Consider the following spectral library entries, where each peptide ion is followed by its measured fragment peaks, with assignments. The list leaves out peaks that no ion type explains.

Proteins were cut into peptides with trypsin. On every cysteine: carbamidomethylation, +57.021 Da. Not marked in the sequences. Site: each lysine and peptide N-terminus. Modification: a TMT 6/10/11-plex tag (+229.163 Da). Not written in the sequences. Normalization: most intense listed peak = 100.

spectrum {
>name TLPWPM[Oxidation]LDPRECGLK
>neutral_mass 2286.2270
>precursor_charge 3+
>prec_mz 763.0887
m/z	intensité	attribution
159.091	1	immonium W
230.170	24	tag ion
254.161	3	int. PR
256.144	1	int. PW-CO
284.139	2	int. PW
303.222	2	a1
331.217	10	b1
376.275	11	y1
383.203	1	int. PRE
416.306	4	a2
426.292	2	b2-H2O
444.301	16	b2
473.206	3	int. PM[Oxidation]LD
487.270	2	y6-H2O++
489.358	1	y2
513.358	1	a3
535.804	2	y7-H2O++
536.295	4	y7-NH3++
541.352	2	b3
544.807	100	y7++
546.381	2	y3
699.437	7	a4
706.415	4	y4
727.434	8	b4
817.443	1	y5-H2O
835.452	3	y5
890.470	2	y13-CH4SO++
922.469	1	y13++
1088.603	4	y7
1135.632	7	b8-CH4SO
1199.628	3	b8
}
Assignment confidence: 0.90